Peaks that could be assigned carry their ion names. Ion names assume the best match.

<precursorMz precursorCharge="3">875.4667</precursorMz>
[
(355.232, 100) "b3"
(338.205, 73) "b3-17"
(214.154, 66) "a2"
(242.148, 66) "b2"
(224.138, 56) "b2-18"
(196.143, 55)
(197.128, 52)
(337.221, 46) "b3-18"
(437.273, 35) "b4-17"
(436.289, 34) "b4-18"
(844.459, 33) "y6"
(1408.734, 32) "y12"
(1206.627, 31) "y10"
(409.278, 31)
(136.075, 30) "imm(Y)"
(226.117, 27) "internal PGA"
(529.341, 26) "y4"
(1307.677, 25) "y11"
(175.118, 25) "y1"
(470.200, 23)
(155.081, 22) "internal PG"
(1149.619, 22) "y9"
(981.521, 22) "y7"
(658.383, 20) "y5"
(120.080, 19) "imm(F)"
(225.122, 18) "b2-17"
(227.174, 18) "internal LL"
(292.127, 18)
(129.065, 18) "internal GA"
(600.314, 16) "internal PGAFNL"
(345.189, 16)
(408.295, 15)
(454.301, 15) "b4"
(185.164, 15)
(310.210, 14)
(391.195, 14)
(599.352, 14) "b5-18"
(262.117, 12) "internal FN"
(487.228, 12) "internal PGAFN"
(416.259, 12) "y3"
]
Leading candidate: QLLVYPGAFNLTTGPAHWELLQR [secure]
Modified residues: none | Formula: C123H186N32O32 | Precursor mass error: -4.9 ppm | Explained intensity: 79% | Protein match: Omega-amidase NIT2 (NIT2, Q9NQR4) | Protein positions: 171-193 | Protein's organism: Homo sapiens | Neutral mass: 2623.378 Da | Order taken from the database: Q1-L2, Y5-L11, P15-A16, L21-Q22

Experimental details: The material is from Homo sapiens. How were the ions fragmented? By HCD.